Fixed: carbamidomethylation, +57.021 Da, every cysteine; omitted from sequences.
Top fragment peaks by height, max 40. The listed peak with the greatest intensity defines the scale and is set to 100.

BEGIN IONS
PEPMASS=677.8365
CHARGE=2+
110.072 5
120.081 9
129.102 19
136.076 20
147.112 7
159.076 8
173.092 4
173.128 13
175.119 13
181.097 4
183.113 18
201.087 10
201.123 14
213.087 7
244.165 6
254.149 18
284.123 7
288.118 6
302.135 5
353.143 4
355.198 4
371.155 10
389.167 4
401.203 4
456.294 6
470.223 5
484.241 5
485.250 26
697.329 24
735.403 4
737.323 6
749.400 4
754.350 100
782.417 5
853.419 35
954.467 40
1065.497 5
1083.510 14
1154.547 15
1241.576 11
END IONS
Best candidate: LSAETVGPDYFR [0.99]
Modifications: none; Precursor error: +1.5 ppm; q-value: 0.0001; From protein: Fucosyltransferase (AaeL_AAEL000244, A0A1S4EVD2); Organism: Aedes aegypti; Observed mass: 1353.658 Da
Labelled peaks: imm. F (120.081); imm. Y (136.076); int. SA (159.076); int. AE-CO (173.092); a2 (173.128); y1 (175.119); b2-H2O (183.113); int. AE (201.087); b2 (201.123); int. PD (213.087); a3 (244.165); b3-H2O (254.149); int. AET-H2O (284.123); int. SAE (288.118); int. AET (302.135); int. TVGP (355.198); int. SAET (389.167); b4 (401.203); b5-H2O (484.241); y3 (485.250); y5 (697.329); y6-NH3 (737.323); y6 (754.350); y7 (853.419); y8 (954.467); y9-H2O (1065.497); y9 (1083.510); y10 (1154.547); y11 (1241.576)

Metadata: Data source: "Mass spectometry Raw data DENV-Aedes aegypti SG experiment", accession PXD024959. Organisms in this study: Aedes aegypti and Dengue virus. The protease used was trypsin.